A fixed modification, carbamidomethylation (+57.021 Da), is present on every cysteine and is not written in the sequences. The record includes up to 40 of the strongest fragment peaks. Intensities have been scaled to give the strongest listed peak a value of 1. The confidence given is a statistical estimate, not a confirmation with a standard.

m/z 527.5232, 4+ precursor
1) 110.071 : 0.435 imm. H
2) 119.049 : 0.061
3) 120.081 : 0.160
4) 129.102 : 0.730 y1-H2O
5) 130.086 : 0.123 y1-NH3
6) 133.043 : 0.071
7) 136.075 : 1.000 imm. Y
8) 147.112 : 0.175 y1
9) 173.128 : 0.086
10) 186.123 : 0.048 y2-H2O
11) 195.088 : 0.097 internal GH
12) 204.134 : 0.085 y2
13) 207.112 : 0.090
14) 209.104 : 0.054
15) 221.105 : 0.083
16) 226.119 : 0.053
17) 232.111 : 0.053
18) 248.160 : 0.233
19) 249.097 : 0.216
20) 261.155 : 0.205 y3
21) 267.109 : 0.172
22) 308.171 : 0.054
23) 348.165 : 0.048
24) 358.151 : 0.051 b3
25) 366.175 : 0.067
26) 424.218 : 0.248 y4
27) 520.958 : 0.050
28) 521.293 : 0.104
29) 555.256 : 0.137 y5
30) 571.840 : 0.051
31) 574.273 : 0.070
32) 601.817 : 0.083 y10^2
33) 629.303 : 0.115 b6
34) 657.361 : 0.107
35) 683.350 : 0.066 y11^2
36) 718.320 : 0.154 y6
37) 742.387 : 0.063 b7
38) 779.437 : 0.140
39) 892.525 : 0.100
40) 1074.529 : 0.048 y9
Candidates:
* YGHSLALYKDKIYMYGGK - 0.99
Chemical formula: C99H147N23O26S
Explained intensity: 65%
Bonds covered: 11 of 17
Organism: Homo sapiens
Stretches of unproven order: Y1-H3, S4-A6, D10-I12
Likely interfering peptide: EHVAHLLFLRDTK, 3+, precursor 526.96. Ions: y2 248.16, b2 267.11, b3 366.18, b5 574.27, y6 779.44, y7 892.53

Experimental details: Biological source: Homo sapiens. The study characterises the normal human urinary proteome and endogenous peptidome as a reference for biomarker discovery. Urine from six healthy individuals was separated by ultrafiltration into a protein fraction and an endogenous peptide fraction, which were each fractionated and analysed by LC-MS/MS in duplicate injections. The sample: material: urine; clinical group: healthy; extract: protein fraction (ultrafiltration retentate, digested); fraction: fraction 7-9; method: LC-MS/MS, Q Exactive. Tandem mass spectra were obtained by HCD.